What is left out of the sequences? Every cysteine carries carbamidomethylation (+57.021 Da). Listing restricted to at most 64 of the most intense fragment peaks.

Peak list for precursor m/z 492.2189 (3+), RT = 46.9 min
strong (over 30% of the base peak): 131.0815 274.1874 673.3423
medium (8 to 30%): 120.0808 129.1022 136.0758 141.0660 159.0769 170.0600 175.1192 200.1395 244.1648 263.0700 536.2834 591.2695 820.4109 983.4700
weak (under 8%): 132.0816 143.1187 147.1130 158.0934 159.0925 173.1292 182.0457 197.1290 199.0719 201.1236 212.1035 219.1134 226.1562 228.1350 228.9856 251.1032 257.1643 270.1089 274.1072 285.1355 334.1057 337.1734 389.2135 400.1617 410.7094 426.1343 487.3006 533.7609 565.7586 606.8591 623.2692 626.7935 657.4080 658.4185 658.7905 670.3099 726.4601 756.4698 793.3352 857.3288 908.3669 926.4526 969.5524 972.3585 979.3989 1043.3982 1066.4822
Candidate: ASADM[+15.9949]YFHFDVR
Match confidence: 0.99
Alternatives: none
Modified residues: oxidation on M5; Calculated monoisotopic mass: 1473.6347 Da; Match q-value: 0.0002; Neutral mass: 1473.635 Da; Order taken from the database: A1-S2
Fragment annotation: 120.0808 Imm-F; 131.0815 a2; 136.0758 Imm-Y; 141.0660 b2-H2O; 158.0934 y1-NH3; 159.0769 b2; 175.1192 y1; 212.1035 b3-H2O; 257.1643 y2-NH3; 263.0700 internal DM[+15.9949]; 274.1874 y2; 285.1355 internal FH; 334.1057 internal ADM[+15.9949]; 337.1734 y5^2; 389.2135 y3; 400.1617 internal HFD; 410.7094 y6^2; 426.1343 internal DM[+15.9949]Y; 533.7609 y8-CH4SO^2; 536.2834 y4; 565.7586 y8^2; 591.2695 y9-CH4SO^2; 623.2692 y9^2; 626.7935 y10-CH4SO^2; 658.7905 y10^2; 673.3423 y5; 820.4109 y6; 983.4700 y7

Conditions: Conditions of this sample: organism: Metallosphaera javensis and Candidatus Micrarchaeota ARM-1; material: whole cells; treatment: co-culture with symbiont ARM-1. The digestion used trypsin. Fragmentation by HCD; spectra measured on Orbitrap Exploris 480.